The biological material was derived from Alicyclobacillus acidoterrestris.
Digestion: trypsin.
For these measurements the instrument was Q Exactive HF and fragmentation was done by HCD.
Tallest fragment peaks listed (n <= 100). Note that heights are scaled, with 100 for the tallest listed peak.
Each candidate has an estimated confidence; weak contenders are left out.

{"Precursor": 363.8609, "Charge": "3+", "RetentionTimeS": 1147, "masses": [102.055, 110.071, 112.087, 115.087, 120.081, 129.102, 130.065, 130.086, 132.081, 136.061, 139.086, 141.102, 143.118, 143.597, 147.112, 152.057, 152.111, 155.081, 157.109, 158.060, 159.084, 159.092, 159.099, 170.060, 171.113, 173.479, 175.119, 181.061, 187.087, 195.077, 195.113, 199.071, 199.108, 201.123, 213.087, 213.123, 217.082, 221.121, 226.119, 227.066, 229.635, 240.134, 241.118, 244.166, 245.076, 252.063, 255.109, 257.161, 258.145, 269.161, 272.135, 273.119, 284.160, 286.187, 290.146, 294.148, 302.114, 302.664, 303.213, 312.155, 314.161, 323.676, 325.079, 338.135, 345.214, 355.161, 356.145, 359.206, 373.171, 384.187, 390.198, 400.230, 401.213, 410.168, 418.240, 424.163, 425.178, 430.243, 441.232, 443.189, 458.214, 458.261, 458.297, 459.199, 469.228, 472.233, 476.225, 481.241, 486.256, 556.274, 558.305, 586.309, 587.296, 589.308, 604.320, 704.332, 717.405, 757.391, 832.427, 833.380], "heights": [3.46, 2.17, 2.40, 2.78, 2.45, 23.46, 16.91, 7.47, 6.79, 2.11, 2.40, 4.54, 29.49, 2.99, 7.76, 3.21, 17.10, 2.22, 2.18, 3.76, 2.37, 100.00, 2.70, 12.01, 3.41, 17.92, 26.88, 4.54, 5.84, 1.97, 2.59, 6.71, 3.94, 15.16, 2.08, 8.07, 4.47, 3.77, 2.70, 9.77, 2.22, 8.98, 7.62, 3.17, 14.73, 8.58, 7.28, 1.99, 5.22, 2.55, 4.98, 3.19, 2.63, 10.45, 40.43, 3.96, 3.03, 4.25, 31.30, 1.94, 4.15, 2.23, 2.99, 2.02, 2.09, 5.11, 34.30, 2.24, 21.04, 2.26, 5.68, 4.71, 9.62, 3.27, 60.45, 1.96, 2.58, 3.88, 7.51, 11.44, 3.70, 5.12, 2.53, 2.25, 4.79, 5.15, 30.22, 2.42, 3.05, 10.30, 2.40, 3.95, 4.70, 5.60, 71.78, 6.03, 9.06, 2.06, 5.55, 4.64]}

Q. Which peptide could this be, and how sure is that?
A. KEDIWDRK
Confidence: 99%

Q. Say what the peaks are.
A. 102.055 E immonium, 112.087 R-NH3 immonium, 129.102 y1-H2O, 130.086 y1-NH3, 143.597 y2-NH3++, 147.112 y1, 152.111 y2++, 159.092 W immonium, 187.087 b3++, 217.082 internal ED-CO, 227.066 internal ED-H2O, 240.134 b2-H2O, 241.118 b2-NH3, 245.076 internal ED, 258.145 b2, 272.135 internal DR, 286.187 y2-NH3, 294.148 y4-NH3++, 302.114 internal WD, 302.664 y4++, 303.213 y2, 355.161 b3-H2O, 356.145 b3-NH3, 359.206 y5++, 373.171 b3, 400.230 y3-H2O, 401.213 y3-NH3, 418.240 y3, 458.214 internal WDR, 458.261 a4, 469.228 b4-NH3, 472.233 b7++, 481.241 y7++, 486.256 b4, 586.309 y4-H2O, 587.296 y4-NH3, 604.320 y4, 717.405 y5, 832.427 y6

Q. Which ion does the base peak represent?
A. The ion observed at m/z 159.092 is W immonium. It represents the immonium ion of tryptophan.